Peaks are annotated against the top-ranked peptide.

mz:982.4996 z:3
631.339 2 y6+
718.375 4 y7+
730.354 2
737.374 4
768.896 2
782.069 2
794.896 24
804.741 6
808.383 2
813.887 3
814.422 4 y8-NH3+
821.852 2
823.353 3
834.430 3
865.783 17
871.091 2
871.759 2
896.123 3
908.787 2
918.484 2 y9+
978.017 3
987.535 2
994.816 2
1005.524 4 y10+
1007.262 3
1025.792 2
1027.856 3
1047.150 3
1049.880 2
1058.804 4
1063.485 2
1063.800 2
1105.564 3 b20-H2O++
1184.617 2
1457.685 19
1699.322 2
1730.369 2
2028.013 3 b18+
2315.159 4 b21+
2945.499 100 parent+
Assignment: NELFRPLGIDPLMESEVSSLSGGELQK - 60%
Measured neutral mass: 2944.477 Da

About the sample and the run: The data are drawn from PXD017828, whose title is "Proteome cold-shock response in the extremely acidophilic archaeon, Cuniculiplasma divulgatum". Organism(s): Cuniculiplasma divulgatum. Experimental condition: strain: S5 (JCM 30642T); material: cells; medium: modified DSMZ medium 88. Protease for the digest: trypsin.